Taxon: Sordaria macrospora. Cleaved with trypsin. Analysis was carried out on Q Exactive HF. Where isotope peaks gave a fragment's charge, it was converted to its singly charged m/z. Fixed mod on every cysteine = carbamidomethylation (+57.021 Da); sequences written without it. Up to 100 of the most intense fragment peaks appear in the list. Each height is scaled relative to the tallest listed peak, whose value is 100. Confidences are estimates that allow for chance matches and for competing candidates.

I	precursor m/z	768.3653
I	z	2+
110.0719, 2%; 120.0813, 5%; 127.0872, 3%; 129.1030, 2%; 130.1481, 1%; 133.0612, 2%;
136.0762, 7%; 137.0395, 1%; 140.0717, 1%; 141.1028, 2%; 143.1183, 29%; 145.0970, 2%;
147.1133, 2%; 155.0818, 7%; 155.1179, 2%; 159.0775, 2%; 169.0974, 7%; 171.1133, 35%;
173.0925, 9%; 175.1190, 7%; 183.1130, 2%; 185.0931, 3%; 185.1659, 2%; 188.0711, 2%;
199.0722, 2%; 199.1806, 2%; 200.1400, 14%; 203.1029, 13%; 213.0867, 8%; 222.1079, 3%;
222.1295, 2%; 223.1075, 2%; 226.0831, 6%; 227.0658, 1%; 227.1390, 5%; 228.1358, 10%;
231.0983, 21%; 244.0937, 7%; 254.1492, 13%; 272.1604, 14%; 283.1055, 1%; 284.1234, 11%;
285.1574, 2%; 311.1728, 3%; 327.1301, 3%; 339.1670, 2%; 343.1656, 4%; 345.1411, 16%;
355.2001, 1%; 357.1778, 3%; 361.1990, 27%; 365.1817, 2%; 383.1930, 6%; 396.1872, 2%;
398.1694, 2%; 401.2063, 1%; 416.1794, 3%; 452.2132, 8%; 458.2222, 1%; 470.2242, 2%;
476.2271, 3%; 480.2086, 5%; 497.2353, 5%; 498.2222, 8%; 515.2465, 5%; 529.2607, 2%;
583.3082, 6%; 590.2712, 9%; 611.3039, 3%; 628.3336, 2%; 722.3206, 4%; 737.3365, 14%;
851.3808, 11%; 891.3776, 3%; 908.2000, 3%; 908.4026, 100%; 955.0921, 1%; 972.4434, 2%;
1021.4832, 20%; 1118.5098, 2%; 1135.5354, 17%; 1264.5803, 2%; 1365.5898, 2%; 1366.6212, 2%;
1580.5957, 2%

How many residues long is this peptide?
It has 13 residues.

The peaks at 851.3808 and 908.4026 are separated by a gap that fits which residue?
Gap: 57.0218 | Match: glycine (G) | Residue mass: 57.0215

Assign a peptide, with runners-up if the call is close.
1. VATENIGNFNDRW (prob. 0.99)

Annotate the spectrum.
908.4026 is y7, 171.1133 is b2, 143.1183 is a2, 361.1990 is y2, 231.0983 is internal TE, 1021.4832 is y8, 1135.5354 is y9, 345.1411 is internal TEN, 737.3365 is y5, 200.1400 is internal NI-CO, 272.1604 is b3, 203.1029 is internal TE-CO, 254.1492 is b3-H2O, 851.3808 is y6, 228.1358 is internal NI, 173.0925 is internal AT, 590.2712 is y4, 213.0867 is internal TE-H2O, 498.2222 is b5-NH3, 244.0937 is internal EN, 155.0818 is internal AT-H2O, 383.1930 is b4-H2O, 226.0831 is internal EN-H2O, 497.2353 is b5-H2O, 515.2465 is b5, 120.0813 is immonium F, 327.1301 is internal TEN-H2O, 476.2271 is y3, 891.3776 is y7-NH3, 357.1778 is internal ENI, 416.1794 is internal ATEN, 611.3039 is b6-NH3, 339.1670 is internal ENI-H2O, 628.3336 is b6, 285.1574 is internal NIG, 145.0970 is internal AT-CO, 1118.5098 is y9-NH3, 1264.5803 is y10, 458.2222 is y3-H2O, 401.2063 is b4

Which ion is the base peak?
m/z 908.4026 is assigned as y7, that is, the last 7 residues (GNFNDRW), charge 1+.

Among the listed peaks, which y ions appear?
y2, y3, y4, y5, y6, y7, y8, y9 and y10.